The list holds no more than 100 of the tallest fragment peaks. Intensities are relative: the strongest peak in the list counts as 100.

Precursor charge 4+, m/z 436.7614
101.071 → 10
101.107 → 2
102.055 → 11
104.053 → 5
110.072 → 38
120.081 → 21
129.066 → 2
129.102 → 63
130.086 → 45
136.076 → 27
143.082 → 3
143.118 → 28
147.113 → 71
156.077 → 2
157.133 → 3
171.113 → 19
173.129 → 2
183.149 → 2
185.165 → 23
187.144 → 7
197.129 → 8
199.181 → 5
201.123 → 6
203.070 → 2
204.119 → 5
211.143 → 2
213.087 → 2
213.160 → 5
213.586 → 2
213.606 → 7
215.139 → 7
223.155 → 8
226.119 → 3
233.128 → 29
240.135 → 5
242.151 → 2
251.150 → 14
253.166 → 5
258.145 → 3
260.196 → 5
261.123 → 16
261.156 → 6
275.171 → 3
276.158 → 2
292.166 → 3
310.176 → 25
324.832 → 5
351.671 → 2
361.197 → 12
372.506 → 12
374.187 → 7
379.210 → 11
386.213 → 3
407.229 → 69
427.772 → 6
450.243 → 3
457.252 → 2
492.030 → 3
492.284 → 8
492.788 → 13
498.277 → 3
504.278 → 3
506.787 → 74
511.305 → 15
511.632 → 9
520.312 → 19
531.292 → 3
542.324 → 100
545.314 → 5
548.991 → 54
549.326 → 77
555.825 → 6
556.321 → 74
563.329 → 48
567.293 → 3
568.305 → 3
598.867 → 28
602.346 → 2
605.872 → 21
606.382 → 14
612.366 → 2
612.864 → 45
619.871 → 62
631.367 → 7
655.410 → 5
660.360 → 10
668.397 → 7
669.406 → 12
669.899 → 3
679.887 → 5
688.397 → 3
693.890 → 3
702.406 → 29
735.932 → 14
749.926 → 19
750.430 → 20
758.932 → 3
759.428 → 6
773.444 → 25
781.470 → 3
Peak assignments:
101.11,K immonium
129.10,y1-H2O
130.09,y1-NH3
136.08,Y immonium
147.11,y1
185.17,a2
204.12,y3++
213.16,b2
292.17,y2-H2O
310.18,y2
407.23,y3
498.28,b10-NH3++
506.79,b10++
520.31,y4
548.99,y15+++
549.33,y15+++ M+1
556.32,b11++
612.86,b12++
669.41,b13++
Leading candidate: VLRTSGARGNVIIPYK
Match confidence: 0.99
Other possibilities: n/a
Mods: none | Molecular formula: C78H134N24O21 | Error: +0.5 ppm | Share of listed intensity explained: 44% | Bond coverage: 8 of 15 | Precursor neutral mass: 1743.016 Da

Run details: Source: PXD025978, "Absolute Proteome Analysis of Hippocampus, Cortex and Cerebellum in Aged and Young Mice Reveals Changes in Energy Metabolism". The sample derives from Mus musculus. Conditions of this sample: strain: C57BL/10J; extract: SDS lysate, MED FASP LysC and trypsin digest. The proteins underwent trypsin digestion. Run on Q Exactive HF, fragmented with HCD.